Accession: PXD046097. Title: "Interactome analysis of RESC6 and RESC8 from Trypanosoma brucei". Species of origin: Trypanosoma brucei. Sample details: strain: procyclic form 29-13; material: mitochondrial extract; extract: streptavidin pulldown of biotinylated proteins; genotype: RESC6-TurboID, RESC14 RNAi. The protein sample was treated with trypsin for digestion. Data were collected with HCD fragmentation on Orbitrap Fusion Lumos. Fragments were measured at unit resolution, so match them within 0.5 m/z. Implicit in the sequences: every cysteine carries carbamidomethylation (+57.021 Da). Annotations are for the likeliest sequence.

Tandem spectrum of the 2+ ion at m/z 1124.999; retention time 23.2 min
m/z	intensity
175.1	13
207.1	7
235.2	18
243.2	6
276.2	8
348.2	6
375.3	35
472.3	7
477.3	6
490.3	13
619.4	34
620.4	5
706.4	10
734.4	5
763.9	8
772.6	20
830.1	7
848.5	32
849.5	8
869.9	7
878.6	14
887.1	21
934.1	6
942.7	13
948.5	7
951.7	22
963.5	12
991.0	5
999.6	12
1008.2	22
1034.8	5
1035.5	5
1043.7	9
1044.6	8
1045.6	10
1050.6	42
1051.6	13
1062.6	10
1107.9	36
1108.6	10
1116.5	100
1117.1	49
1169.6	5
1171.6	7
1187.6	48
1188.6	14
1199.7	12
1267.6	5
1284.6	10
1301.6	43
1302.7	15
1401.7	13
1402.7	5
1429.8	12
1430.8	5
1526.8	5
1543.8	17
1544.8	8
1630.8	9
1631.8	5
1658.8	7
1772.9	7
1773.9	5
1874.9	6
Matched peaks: {"y1": 175.1, "a2": 207.1, "b2": 235.2, "y2": 276.2, "b3": 348.2, "y3": 375.3, "y4-H2O": 472.3, "b4": 477.3, "y4": 490.3, "y5": 619.4, "y5 M+1": 620.4, "b6": 706.4, "y6": 734.4, "y13^2": 772.6, "y14^2": 830.1, "y7": 848.5, "y7 M+1": 849.5, "y15^2": 887.1, "y16-H2O^2": 942.7, "b8": 948.5, "y16^2": 951.7, "y8": 963.5, "y17^2": 1008.2, "y18^2": 1043.7, "b9-NH3": 1045.6, "y9": 1050.6, "y9 M+1": 1051.6, "b9": 1062.6, "precursor-H2O^2": 1116.5, "y10-H2O": 1169.6, "a10": 1171.6, "y10": 1187.6, "y10 M+1": 1188.6, "b10": 1199.7, "y11-NH3": 1284.6, "y11": 1301.6, "y11 M+1": 1302.7, "b12": 1401.7, "b12 M+1": 1402.7, "y12": 1429.8, "y12 M+1": 1430.8, "y13-NH3": 1526.8, "y13": 1543.8, "y13 M+1": 1544.8, "b14": 1630.8, "b14 M+1": 1631.8, "y14": 1658.8, "y15": 1772.9, "y15 M+1": 1773.9, "b16": 1874.9}
Top candidate: YAIENDNKNHSDNDEDVTR (confidence 99%)
Modifications: none | Elemental formula: C90H137N29O39 | Explained intensity: 82% | Bond coverage: 18 of 18 | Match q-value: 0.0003 | Protein match: Uncharacterized protein (Tb10.26.0630, Q389K6) | Protein positions: 153-171 | Protein's organism: Trypanosoma brucei | Neutral mass: 2247.983 Da | Residues whose order the peaks leave open: none